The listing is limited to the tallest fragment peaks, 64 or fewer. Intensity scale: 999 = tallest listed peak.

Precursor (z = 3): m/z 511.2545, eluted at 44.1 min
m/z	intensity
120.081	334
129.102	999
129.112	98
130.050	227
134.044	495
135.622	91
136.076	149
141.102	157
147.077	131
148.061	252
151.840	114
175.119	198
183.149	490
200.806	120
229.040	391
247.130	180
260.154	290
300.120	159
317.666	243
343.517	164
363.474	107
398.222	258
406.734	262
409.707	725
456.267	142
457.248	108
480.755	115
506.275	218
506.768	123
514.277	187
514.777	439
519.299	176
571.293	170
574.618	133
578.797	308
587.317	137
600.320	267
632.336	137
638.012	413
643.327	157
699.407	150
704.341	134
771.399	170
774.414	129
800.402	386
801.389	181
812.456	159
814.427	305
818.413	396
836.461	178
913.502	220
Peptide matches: {"KKEAELDVNEELD": "confident, 99%"}
Molecular formula: C64H106N16O27; Mass error: +0.2 ppm; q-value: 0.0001; Protein: Platelet-activating factor acetylhydrolase IB subunit beta (PAFAH1B1, P43034); Organism: Homo sapiens; Precursor neutral mass: 1530.742 Da; Residues the ladder does not order: E3-L6
Matched peaks: {"y1": 134.044, "y2": 247.130, "b2^2": 129.102, "b6": 699.407, "b7": 814.427, "b8": 913.502, "b8^2": 457.248, "b9^2": 514.277, "b10^2": 578.797, "b11^2": 643.327}

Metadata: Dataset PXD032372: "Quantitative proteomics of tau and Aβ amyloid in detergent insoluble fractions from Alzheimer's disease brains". The biological material was derived from Homo sapiens. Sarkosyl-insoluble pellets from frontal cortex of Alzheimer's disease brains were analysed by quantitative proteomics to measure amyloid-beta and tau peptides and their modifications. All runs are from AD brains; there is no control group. Experimental condition: material: frontal cortex; clinical group: Alzheimer's disease. enzyme=Lys-N. The fragmentation method was HCD, and the measurements were made on Orbitrap Eclipse.